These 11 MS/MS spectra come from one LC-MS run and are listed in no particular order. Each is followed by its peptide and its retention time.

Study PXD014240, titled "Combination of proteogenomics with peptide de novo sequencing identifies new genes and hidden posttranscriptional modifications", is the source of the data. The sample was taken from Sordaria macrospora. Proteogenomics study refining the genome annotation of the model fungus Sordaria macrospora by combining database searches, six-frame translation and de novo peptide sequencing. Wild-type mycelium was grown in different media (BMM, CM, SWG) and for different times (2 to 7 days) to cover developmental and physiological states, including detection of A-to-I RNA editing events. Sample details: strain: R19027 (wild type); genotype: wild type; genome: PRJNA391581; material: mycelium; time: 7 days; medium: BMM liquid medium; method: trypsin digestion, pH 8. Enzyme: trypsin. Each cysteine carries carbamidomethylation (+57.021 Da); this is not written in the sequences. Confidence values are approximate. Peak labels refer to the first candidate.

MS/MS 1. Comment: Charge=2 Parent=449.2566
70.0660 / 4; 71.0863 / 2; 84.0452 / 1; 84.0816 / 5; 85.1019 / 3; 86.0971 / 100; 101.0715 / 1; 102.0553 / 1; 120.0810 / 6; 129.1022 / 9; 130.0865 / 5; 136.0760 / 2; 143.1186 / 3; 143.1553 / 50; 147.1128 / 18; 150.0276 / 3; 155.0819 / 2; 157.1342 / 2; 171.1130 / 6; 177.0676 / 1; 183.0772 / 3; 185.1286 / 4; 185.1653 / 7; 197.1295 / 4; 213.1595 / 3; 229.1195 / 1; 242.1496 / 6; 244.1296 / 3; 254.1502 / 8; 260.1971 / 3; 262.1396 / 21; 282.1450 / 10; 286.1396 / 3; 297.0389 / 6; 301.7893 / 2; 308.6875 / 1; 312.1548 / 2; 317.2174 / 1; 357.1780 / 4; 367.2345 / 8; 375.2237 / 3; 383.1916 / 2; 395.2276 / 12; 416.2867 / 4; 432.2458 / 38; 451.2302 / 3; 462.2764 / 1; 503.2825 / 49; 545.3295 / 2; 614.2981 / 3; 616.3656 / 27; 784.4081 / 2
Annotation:
147.1128,y1
262.1396,y2
375.2237,y3
432.2458,y4
503.2825,y5
616.3656,y6
308.6875,y6^2+
183.0772,b2
282.1450,b3
395.2276,b4
129.1022,y1-H2O
130.0865,y1-NH3
244.1296,y2-H2O
84.0452,a1
155.0819,a2
254.1502,a3
367.2345,a4
143.1186,AV-CO internal
157.1342,LA-CO internal
171.1130,AV internal
185.1286,LA internal
185.1653,VL-CO internal
213.1595,VL internal
229.1195,LD internal
242.1496,LAG internal
286.1396,GLD internal
357.1780,AGLD internal
84.0816,imm. K-NH3
86.0971,imm. L/I
101.0715,imm. Q
Proposed peptide: [-17.0265]-QAVLAGLDK (prob. 99%)
Elution time: 58.9 minutes

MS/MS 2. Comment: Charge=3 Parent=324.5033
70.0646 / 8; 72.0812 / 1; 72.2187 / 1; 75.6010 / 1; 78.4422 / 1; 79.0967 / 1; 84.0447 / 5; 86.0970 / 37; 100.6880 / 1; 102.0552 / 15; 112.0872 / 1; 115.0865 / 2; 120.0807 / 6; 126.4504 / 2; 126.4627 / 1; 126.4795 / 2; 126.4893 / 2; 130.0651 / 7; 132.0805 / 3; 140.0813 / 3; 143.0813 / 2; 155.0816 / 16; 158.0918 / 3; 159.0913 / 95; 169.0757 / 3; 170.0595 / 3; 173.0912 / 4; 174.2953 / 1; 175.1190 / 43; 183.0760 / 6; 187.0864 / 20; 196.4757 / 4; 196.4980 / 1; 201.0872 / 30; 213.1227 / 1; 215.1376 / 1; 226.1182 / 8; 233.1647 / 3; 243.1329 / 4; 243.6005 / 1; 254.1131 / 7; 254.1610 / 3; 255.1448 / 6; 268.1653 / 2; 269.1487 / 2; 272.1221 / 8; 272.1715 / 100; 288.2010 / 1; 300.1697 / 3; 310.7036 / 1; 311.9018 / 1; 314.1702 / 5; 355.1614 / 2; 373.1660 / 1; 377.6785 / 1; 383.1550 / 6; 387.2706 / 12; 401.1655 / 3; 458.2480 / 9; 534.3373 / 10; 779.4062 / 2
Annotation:
175.1190,y1
272.1715,y2
458.2480,y3
201.0872,b2
272.1221,b3
401.1655,b4
158.0918,y1-NH3
254.1610,y2-H2O
255.1448,y2-NH3
183.0760,b2-H2O
254.1131,b3-H2O
383.1550,b4-H2O
102.0552,a1
173.0912,a2
115.0865,AA-CO internal
143.0813,AA internal
215.1376,EL-CO internal
243.1329,EL internal
300.1697,LW internal
314.1702,AEL internal
70.0646,imm. P
84.0447,imm. E-H2O
86.0970,imm. L/I
112.0872,imm. R-NH3
159.0913,imm. W
Proposed peptide: EAAELWPR (prob. 99%)
Elution time: 38.5 minutes

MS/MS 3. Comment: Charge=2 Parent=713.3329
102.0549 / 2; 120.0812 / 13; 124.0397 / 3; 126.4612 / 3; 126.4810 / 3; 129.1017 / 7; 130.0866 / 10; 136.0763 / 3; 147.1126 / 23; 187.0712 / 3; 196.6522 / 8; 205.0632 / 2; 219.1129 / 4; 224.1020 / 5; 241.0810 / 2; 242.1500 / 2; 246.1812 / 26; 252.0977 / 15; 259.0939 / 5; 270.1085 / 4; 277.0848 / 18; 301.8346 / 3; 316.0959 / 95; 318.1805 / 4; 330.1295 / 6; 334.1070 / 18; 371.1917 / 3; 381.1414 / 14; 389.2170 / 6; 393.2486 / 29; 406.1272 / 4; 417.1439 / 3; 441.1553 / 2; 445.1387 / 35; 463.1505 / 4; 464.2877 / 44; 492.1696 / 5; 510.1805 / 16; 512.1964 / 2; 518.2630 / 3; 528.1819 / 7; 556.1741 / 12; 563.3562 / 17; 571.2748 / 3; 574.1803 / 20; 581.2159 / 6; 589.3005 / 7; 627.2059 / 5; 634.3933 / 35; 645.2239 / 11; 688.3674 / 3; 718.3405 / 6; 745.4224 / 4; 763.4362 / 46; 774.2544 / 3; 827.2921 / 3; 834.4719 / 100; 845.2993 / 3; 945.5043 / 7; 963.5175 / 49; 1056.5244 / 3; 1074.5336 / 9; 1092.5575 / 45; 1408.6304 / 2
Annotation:
147.1126,y1
246.1812,y2
393.2486,y3
464.2877,y4
563.3562,y5
634.3933,y6
763.4362,y7
834.4719,y8
963.5175,y9
1092.5575,y10
187.0712,b2
334.1070,b3
463.1505,b4
129.1017,y1-H2O
130.0866,y1-NH3
745.4224,y7-H2O
945.5043,y9-H2O
270.1085,b3-CH4SO
316.0959,b3-H2O
445.1387,b4-H2O
574.1803,b5-H2O
645.2239,b6-H2O
774.2544,b7-H2O
845.2993,b8-H2O
102.0549,a1
205.0632,GM[+15.9949] internal
219.1129,AF internal
241.0810,EE-H2O internal
242.1500,AVA internal
259.0939,EE internal
277.0848,M[+15.9949]E internal
318.1805,VAF internal
330.1295,EEA internal
371.1917,AEAV internal
389.2170,AVAF internal
406.1272,M[+15.9949]EE internal
120.0812,imm. F
Proposed peptide: EGM[+15.9949]EEAEAVAFVK (prob. 99%)
Elution time: 43.0 minutes

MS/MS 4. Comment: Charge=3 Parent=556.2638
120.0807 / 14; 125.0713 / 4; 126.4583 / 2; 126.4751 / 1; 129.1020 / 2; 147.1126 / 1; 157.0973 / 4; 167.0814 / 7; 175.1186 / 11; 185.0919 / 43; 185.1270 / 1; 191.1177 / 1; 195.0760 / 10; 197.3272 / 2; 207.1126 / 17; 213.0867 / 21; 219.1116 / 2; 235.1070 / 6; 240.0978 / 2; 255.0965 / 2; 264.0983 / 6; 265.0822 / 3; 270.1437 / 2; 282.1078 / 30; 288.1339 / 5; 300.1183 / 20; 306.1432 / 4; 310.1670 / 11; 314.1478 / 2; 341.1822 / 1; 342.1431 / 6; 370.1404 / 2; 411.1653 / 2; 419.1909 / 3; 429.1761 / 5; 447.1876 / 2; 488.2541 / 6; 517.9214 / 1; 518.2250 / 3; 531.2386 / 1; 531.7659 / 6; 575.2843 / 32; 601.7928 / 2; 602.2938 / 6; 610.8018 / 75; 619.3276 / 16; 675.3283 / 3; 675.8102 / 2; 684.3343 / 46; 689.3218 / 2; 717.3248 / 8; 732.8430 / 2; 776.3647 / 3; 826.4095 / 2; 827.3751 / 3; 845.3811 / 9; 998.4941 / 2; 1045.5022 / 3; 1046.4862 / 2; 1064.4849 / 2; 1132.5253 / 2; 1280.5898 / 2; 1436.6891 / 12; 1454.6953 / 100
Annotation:
175.1186,y1
619.3276,y5
310.1670,y5^2+
488.2541,y8^2+
531.7659,y9^2+
575.2843,y10^2+
610.8018,y11^2+
684.3343,y12^2+
1454.6953,y13
517.9214,y14^3+
213.0867,b2
300.1183,b3
447.1876,b4
518.2250,b5
602.2938,y5-NH3
717.3248,y6-NH3
845.3811,y7-NH3
1045.5022,y9-NH3
1132.5253,y10-NH3
601.7928,y11-H2O^2+
675.3283,y12-H2O^2+
1436.6891,y13-H2O
195.0760,b2-H2O
282.1078,b3-H2O
429.1761,b4-H2O
185.0919,a2
419.1909,a4
191.1177,FA-CO internal
207.1126,SF-CO internal
219.1116,FA internal
235.1070,SF internal
288.1339,SFA-H2O internal
306.1432,SFA internal
120.0807,imm. F
Proposed peptide: DPSFASSLQDNSSRR (prob. 99%)
Elution time: 27.9 minutes

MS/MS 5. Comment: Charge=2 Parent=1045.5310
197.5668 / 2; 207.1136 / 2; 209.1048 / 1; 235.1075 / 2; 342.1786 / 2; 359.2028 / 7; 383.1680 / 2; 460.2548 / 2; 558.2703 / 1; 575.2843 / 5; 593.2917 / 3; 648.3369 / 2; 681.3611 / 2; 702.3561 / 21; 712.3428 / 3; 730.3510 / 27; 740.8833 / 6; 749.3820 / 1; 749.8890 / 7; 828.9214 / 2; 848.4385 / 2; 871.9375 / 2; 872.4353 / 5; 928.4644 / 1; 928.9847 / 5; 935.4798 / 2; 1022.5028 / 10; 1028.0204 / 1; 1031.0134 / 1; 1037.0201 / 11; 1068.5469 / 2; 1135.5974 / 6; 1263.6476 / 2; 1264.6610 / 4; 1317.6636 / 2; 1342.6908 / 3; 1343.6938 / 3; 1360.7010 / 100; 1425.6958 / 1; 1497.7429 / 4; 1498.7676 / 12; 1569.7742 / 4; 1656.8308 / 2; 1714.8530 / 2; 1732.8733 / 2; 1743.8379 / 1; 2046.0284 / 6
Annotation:
359.2028,y3
460.2548,y4
648.3369,y6
848.4385,y8
935.4798,y9
1022.5028,y10
1135.5974,y11
1263.6476,y12
1360.7010,y13
1497.7429,y14
749.3820,y14^2+
871.9375,y17^2+
928.4644,y18^2+
235.1075,b2
593.2917,b6
730.3510,b7
1068.5469,b10
342.1786,y3-NH3
1342.6908,y13-H2O
1343.6938,y13-NH3
740.8833,y14-NH3^2+
575.2843,b6-H2O
712.3428,b7-H2O
1425.6958,b14-NH3
1714.8530,b17-NH3
207.1136,a2
702.3561,a7
1037.0201,prec-NH3^2+
209.1048,AH internal
383.1680,SSAH internal
Proposed peptide: SFLSSAHPQLSSSLSTTPSR (prob. 99%)
Elution time: 44.7 minutes

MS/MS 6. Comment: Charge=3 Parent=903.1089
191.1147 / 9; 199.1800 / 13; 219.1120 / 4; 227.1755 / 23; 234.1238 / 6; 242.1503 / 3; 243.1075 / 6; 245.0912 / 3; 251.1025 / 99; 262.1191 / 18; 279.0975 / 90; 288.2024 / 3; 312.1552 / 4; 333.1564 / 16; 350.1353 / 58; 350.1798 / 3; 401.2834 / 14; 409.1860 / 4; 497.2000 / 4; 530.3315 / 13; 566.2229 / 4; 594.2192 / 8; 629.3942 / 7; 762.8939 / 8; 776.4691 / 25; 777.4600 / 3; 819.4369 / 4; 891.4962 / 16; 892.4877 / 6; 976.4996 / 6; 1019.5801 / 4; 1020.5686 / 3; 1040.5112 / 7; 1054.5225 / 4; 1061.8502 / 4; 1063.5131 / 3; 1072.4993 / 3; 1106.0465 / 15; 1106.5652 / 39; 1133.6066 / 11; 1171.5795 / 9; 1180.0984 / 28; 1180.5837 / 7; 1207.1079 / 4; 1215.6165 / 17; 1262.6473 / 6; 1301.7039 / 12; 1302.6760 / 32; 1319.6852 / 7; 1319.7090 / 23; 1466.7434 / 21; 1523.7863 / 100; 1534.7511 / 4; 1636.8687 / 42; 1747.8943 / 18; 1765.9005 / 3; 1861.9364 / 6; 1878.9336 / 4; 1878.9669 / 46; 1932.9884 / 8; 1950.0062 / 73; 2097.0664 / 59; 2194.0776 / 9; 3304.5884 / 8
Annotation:
288.2024,y2
401.2834,y3
530.3315,y4
629.3942,y5
776.4691,y6
891.4962,y7
1019.5801,y8
1319.6852,y11
1466.7434,y12
1523.7863,y13
1636.8687,y14
1878.9669,y16
1950.0062,y17
2097.0664,y18
1106.0465,y19^2+
279.0975,b2
350.1353,b3
497.2000,b4
1301.7039,y11-H2O
1302.6760,y11-NH3
1747.8943,y15-NH3
1861.9364,y16-NH3
1932.9884,y17-NH3
1040.5112,y18-NH3^2+
2194.0776,y19-NH3
594.2192,b5-NH3
251.1025,a2
199.1800,LL-CO internal
219.1120,AF internal
227.1755,LL internal
234.1238,FN-CO internal
242.1503,QL internal
243.1075,NQ internal
262.1191,FN internal
333.1564,AFN internal
409.1860,FNF internal
Proposed peptide: DYAFNFANQLGFGENKDFVELLR (prob. 99%)
Elution time: 99.5 minutes

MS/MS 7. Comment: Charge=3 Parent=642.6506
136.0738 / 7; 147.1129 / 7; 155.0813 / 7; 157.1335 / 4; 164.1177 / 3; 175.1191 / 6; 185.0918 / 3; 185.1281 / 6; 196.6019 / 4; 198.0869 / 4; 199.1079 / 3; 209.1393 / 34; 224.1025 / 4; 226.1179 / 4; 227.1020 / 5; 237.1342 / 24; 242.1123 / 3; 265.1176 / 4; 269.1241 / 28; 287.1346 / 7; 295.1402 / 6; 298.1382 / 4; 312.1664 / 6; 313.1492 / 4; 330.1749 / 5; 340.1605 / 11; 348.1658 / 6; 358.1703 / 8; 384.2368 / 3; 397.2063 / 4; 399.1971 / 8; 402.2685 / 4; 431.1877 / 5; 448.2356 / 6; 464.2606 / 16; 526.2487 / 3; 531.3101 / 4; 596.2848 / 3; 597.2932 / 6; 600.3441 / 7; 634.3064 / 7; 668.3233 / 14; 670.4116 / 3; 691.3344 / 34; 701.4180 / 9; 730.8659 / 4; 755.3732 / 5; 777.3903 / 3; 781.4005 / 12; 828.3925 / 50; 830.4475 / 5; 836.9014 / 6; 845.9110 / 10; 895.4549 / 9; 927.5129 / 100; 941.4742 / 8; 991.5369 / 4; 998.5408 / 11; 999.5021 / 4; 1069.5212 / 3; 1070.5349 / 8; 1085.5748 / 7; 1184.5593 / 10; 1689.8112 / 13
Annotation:
175.1191,y1
448.2356,y4
634.3064,y5
691.3344,y6
828.3925,y7
941.4742,y8
1184.5593,y10
1689.8112,y14
237.1342,b2
836.9014,y14-NH3^2+
348.1658,b3-H2O
596.2848,b5-H2O
209.1393,a2
Proposed peptide: HVETFKDQIHGWMAAR (prob. 99%)
Looks chimeric with: AGASAPEAVEAAIK [z=2] - y1 147.1129, b4 287.1346, b5 358.1703, y4 402.2685, y5 531.3101, y7 701.4180, y9 927.5129, y11 1085.5748
Elution time: 38.5 minutes

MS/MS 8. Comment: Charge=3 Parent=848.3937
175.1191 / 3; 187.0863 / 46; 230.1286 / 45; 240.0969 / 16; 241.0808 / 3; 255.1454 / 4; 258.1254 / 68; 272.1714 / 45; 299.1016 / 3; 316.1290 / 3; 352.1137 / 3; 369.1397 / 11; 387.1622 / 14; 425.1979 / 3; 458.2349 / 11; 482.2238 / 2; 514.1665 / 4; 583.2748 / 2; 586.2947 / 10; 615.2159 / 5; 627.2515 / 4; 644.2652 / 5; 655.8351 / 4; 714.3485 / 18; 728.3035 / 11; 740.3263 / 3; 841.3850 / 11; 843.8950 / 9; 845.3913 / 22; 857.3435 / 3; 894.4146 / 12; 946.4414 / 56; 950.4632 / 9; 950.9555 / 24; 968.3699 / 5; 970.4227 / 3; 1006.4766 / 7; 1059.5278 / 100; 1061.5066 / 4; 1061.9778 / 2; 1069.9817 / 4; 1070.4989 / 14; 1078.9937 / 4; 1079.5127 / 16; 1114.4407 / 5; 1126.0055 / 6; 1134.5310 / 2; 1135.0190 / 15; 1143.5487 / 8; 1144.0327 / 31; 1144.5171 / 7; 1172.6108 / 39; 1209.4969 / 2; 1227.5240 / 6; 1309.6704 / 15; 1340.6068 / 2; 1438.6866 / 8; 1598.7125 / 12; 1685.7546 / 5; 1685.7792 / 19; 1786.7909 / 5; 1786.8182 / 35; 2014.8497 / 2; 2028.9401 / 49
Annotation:
175.1191,y1
272.1714,y2
458.2349,y4
586.2947,y5
714.3485,y6
845.3913,y7
946.4414,y8
1059.5278,y9
1172.6108,y10
1309.6704,y11
1438.6866,y12
1598.7125,y13
1685.7792,y14
1786.8182,y15
950.4632,y16^2+
2028.9401,y17
1078.9937,y18^2+
258.1254,b2
387.1622,b3
644.2652,b5
255.1454,y2-NH3
1006.4766,y17-NH3^2+
1069.9817,y18-H2O^2+
1070.4989,y18-NH3^2+
1134.5310,y19-H2O^2+
1135.0190,y19-NH3^2+
627.2515,b5-NH3
740.3263,b6-NH3
841.3850,b7-NH3
970.4227,b16-H2O^2+
230.1286,a2
316.1290,WE internal
Proposed peptide: AWEQELTSCEHILTMQQGEPR (prob. 98%)
Elution time: 59.7 minutes

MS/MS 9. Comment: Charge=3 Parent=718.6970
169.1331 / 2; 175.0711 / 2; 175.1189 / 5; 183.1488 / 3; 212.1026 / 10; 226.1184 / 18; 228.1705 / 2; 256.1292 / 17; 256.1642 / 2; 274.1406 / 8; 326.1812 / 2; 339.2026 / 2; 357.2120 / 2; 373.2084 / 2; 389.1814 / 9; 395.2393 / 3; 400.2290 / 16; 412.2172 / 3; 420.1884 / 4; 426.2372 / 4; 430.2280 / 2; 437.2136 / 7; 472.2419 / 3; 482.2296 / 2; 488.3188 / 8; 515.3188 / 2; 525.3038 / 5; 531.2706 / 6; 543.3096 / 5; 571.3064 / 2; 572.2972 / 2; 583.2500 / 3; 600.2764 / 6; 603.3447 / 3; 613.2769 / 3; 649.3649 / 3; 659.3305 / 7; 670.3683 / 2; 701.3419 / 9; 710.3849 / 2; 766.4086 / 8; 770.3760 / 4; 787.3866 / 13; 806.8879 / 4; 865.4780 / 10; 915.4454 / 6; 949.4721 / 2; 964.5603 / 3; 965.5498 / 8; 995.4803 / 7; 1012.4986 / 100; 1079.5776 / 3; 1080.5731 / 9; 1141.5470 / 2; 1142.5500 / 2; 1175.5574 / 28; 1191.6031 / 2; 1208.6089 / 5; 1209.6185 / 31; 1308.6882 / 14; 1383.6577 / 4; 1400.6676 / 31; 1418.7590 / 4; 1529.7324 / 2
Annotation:
175.1189,y1
400.2290,y3
531.2706,y4
659.3305,y5
787.3866,y6
915.4454,y7
1012.4986,y8
1175.5574,y9
1400.6676,y11
175.0711,b2
274.1406,b3
373.2084,b4
430.2280,b5
543.3096,b6
995.4803,y8-NH3
1383.6577,y11-NH3
256.1292,b3-H2O
412.2172,b5-H2O
525.3038,b6-H2O
515.3188,a6
212.1026,PN internal
226.1184,PQ internal
256.1642,VVG internal
389.1814,PQY internal
437.2136,PNPQ internal
600.2764,PNPQY internal
613.2769,PQQQM internal
Proposed peptide: SSVVGLPNPQYPQQQMPQR (prob. 99%)
Looks chimeric with: KVEDVVYDLSLR [z=2] - b2 228.1705, b3 357.2120, b4 472.2419, y4 488.3188, b5 571.3064, y5 603.3447, y6 766.4086, y7 865.4780, y9 1079.5776, y10 1208.6089
Elution time: 52.6 minutes

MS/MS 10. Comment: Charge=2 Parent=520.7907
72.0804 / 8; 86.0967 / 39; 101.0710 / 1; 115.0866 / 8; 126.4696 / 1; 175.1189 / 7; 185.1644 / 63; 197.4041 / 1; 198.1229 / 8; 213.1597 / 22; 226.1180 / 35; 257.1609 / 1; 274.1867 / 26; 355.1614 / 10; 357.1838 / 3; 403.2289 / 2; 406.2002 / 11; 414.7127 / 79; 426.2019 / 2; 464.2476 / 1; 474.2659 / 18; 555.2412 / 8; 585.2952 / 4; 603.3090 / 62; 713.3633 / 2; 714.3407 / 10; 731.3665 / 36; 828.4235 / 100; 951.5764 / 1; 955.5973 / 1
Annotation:
175.1189,y1
274.1867,y2
403.2289,y3
474.2659,y4
603.3090,y5
731.3665,y6
828.4235,y7
414.7127,y7^2+
464.2476,y8^2+
213.1597,b2
257.1609,y2-NH3
585.2952,y5-H2O
713.3633,y6-H2O
714.3407,y6-NH3
357.1838,y6-H2O^2+
406.2002,y7-NH3^2+
185.1644,a2
198.1229,PQ-CO internal
226.1180,PQ internal
355.1614,PQE internal
555.2412,PQEAE internal
72.0804,imm. V
86.0967,imm. L/I
101.0710,imm. Q
Proposed peptide: IVPQEAEVR (prob. 99%)
Elution time: 19.3 minutes

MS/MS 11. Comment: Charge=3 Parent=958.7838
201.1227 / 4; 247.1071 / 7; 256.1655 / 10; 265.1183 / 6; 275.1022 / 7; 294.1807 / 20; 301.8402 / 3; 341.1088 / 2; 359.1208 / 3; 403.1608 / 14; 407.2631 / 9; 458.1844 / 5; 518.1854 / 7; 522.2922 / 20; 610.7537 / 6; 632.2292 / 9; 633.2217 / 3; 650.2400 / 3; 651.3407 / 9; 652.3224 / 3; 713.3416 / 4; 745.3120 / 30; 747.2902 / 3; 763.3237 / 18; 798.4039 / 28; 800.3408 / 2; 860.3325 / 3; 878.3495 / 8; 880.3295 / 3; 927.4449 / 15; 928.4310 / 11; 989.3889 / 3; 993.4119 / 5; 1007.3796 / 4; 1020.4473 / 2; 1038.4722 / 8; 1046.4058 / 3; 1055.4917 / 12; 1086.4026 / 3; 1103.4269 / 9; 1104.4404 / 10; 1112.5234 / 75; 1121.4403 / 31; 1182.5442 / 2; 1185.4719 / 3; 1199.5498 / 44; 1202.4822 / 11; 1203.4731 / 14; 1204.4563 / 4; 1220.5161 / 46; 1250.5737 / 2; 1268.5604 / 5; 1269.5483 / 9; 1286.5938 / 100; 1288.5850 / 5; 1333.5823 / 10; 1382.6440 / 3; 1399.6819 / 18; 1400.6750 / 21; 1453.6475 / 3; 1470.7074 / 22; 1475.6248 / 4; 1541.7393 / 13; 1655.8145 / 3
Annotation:
294.1807,y2
407.2631,y3
522.2922,y4
651.3407,y5
798.4039,y6
927.4449,y7
1055.4917,y8
1112.5234,y9
1199.5498,y10
1286.5938,y11
1399.6819,y12
1470.7074,y13
1541.7393,y14
650.2400,b5
763.3237,b6
878.3495,b7
1007.3796,b8
1121.4403,b10
1220.5161,b11
1333.5823,b12
1038.4722,y8-NH3
1182.5442,y10-NH3
1268.5604,y11-H2O
1269.5483,y11-NH3
1382.6440,y12-NH3
275.1022,b2-H2O
403.1608,b3-H2O
518.1854,b4-H2O
632.2292,b5-H2O
633.2217,b5-NH3
745.3120,b6-H2O
860.3325,b7-H2O
989.3889,b8-H2O
1046.4058,b9-H2O
1103.4269,b10-H2O
1202.4822,b11-H2O
1203.4731,b11-NH3
265.1183,a2
201.1227,LS internal
256.1655,IAA internal
359.1208,DEGG internal
458.1844,DNID internal
1400.6750,y12 isotope
Proposed peptide: EYQDNIDEGGVIAALSSGQEFEDLFK (prob. 99%)
Elution time: 109.7 minutes